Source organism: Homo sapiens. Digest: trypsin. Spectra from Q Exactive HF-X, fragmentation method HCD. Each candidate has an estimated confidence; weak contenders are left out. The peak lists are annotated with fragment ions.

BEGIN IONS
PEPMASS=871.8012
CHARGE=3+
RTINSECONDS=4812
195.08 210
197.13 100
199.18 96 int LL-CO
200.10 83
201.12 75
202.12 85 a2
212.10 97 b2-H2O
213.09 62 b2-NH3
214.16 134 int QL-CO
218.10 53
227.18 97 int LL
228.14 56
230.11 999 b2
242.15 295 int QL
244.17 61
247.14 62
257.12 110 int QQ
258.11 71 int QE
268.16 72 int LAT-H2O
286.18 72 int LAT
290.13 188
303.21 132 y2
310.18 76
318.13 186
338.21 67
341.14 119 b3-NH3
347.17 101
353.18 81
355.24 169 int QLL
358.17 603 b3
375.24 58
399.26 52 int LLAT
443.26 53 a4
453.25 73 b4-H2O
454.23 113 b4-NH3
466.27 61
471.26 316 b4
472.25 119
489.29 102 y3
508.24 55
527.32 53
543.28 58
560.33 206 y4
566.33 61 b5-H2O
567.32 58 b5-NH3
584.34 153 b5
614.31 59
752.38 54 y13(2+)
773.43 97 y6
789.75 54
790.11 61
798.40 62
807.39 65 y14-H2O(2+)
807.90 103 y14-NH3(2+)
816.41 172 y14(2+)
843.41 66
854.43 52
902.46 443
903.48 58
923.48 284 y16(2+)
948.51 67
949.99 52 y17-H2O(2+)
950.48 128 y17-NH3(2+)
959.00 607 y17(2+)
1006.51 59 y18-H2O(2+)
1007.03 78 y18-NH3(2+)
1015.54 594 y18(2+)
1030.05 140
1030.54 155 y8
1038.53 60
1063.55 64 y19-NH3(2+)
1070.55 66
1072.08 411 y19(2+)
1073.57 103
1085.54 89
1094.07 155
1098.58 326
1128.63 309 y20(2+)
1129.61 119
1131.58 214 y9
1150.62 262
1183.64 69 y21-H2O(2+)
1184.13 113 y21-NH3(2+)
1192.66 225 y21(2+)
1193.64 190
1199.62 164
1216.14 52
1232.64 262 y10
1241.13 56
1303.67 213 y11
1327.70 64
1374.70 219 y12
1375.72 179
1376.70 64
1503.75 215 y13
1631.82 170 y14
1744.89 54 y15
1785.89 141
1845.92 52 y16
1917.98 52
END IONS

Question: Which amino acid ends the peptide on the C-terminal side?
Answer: K, that is, lysine.

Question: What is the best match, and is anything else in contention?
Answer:
1. TQQLLLATLQEAATTQENVAWRK | very strong

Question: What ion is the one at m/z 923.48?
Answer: The ion y16(2+) accounts for m/z 923.48: the last 16 residues (TLQEAATTQENVAWRK), charge 2+.